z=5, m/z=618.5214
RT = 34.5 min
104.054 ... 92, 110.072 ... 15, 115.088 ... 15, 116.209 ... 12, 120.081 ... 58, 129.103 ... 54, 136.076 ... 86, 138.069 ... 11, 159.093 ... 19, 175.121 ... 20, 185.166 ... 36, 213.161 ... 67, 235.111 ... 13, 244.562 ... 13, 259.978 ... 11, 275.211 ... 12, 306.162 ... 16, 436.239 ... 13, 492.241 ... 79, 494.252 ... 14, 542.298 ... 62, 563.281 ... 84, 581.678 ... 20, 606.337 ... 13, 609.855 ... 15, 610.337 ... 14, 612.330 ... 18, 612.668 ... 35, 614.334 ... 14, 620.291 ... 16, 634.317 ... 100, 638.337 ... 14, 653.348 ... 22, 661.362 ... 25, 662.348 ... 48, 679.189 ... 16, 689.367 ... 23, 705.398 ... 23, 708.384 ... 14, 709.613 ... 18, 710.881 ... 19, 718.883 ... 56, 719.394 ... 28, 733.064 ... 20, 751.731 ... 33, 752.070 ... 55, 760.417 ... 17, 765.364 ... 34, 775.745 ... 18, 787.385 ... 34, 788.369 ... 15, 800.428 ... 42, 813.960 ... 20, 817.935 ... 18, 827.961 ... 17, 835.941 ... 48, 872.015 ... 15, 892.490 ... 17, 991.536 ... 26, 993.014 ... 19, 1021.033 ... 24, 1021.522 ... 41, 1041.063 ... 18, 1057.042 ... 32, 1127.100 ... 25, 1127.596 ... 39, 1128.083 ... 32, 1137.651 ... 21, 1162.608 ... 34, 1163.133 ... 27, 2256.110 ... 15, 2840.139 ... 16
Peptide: IVVAYDKTGKPITTHDLEVDGAMAAWMR (prob. 0.90)
Modified residues: none | Share of listed intensity explained: 46% | Species: Acididesulfobacillus acetoxydans | Neutral mass: 3087.571 Da | Order not fixed by the main ion series: I1-V2, V3-D6, K7-H15, D16-E18, D20-G21
Marked peaks: 104.054 is M immonium; 110.072 is H immonium; 136.076 is Y immonium; 159.093 is W immonium; 175.121 is y(1); 185.166 is a(2); 213.161 is b(2); 235.111 is int. AY; 306.162 is y(2); 492.241 is y(3); 542.298 is b(15)+++; 563.281 is y(4); 634.317 is y(5); 661.362 is b(6); 751.731 is b(21)+++; 752.070 is b(21)+++ 13C; 765.364 is y(6); 991.536 is b(18)++; 1041.063 is b(19)++; 1127.100 is b(21)++; 1127.596 is b(21)++ 13C; 1162.608 is b(22)++

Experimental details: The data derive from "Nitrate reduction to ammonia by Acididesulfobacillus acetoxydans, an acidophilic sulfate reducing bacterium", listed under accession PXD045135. Sample from Acididesulfobacillus acetoxydans. The sample: strain: DSM 29876; material: cells; medium: anoxic basal medium with glycerol and yeast extract; time: mid-exponential phase; treatment: sulfate as electron acceptor (20 mM sulfate). Protein digestion was performed with trypsin. These are HCD spectra acquired on Orbitrap Exploris 480.